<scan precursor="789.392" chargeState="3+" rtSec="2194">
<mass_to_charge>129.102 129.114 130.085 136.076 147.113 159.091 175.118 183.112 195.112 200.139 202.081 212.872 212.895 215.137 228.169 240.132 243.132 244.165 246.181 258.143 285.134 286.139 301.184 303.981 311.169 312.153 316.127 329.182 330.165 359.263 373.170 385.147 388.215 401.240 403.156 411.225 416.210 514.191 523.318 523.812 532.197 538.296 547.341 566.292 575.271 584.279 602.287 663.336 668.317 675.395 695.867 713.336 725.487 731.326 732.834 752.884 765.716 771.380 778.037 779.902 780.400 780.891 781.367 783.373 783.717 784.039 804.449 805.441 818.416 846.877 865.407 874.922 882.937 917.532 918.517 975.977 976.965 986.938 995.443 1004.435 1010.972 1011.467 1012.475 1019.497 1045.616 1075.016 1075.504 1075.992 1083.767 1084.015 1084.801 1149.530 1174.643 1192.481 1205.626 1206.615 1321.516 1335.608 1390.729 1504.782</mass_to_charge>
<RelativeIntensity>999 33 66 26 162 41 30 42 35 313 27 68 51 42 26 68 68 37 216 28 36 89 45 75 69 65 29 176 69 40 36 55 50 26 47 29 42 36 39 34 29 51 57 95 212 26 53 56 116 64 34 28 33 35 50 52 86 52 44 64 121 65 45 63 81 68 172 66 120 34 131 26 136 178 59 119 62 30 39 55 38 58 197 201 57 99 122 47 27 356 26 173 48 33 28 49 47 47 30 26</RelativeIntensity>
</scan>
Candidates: {"AKESWEMNSEEKLEQSTIVK": "99%"}
Chemical formula: C101H164N26O37S; Calculated mass: 2365.1471 Da; Bonds covered: 16 of 19; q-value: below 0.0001; Source protein: Peptidyl-prolyl cis-trans isomerase FKBP4 (FKBP4, Q02790); Measured neutral mass: 2365.154 Da; Residues the ladder does not order: A1-K2, S9-E10, S16-T17
Explained peaks: y1-H2O = 129.102 | y1-NH3 = 130.085 | y1 = 147.113 | imm(W) = 159.091 | b2-NH3 = 183.112 | b2 = 200.139 | internal NS = 202.081 | internal TI = 215.137 | y2-H2O = 228.169 | internal KE-H2O = 240.132 | internal LE = 243.132 | y2 = 246.181 | internal KE = 258.143 | a3 = 301.184 | b3-H2O = 311.169 | b3-NH3 = 312.153 | internal WE = 316.127 | b3 = 329.182 | y3 = 359.263 | internal ESW-H2O = 385.147 | a4 = 388.215 | internal STIV = 401.240 | internal ESW = 403.156 | b4 = 416.210 | y9^2+ = 523.318 | y5 = 547.341 | b5-H2O = 584.279 | b5 = 602.287 | y6 = 675.395 | y12^2+ = 695.867 | b6-H2O = 713.336 | b6 = 731.326 | y13^2+ = 752.884 | p-H2O^3+ = 783.373 | p-NH3^3+ = 783.717 | y7 = 804.449 | y14^2+ = 818.416 | y15^2+ = 882.937 | y8 = 917.532 | y16^2+ = 975.977 | b17-H2O^2+ = 995.443 | b17^2+ = 1004.435 | y17-NH3^2+ = 1010.972 | y17-NH3^2+ iso1 = 1011.467 | y17^2+ = 1019.497 | y9 = 1045.616 | y18-H2O^2+ = 1075.016 | y18-NH3^2+ = 1075.504 | y18^2+ = 1084.015 | b10 = 1192.481 | b11 = 1321.516 | y12 = 1390.729 | y13 = 1504.782

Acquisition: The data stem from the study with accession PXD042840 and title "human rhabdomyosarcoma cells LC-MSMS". The sample originates from Homo sapiens. Enzyme: trypsin. Precursors were fragmented using HCD; instrument: Q Exactive HF.